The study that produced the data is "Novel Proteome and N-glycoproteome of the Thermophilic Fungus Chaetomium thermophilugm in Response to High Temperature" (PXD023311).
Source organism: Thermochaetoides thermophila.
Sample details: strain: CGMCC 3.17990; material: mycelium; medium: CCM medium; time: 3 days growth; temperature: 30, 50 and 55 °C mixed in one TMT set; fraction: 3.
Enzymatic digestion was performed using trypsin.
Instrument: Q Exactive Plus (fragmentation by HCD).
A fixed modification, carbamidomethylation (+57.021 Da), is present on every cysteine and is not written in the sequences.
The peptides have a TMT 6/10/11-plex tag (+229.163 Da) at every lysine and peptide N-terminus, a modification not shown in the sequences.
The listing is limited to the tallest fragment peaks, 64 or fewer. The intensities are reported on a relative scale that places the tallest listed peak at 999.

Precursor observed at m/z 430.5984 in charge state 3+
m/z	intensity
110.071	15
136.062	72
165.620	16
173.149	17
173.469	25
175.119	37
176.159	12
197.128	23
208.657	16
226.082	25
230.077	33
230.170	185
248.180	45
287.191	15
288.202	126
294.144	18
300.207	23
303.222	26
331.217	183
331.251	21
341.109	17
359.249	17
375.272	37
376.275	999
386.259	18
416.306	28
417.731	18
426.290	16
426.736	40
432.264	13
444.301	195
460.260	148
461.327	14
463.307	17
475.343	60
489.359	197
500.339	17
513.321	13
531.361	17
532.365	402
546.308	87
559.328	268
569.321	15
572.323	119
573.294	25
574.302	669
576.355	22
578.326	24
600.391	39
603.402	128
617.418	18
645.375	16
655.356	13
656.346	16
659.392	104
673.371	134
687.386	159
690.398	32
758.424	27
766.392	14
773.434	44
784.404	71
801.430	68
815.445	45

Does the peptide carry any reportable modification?
No, none to report.

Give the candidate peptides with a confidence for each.
TENIAGVK
Assignment confidence: high, 99%
Next best: nothing close

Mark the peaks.
230.17 [tag ion], 303.22 [a1+], 331.22 [b1+], 359.25 [y1-NH3+], 376.28 [y1+], 432.26 [a2+], 460.26 [b2+], 475.34 [y2+], 532.37 [y3+], 546.31 [a3+], 574.30 [b3+], 603.40 [y4+], 659.39 [a4+], 687.39 [b4+], 758.42 [b5+], 815.45 [b6+]

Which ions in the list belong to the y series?
y1, y2, y3 and y4.

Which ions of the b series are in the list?
b1, b2, b3, b4, b5 and b6.

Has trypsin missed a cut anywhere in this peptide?
No.

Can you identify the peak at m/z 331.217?
m/z 331.217 is b1+: the first residue (T), charge 1+.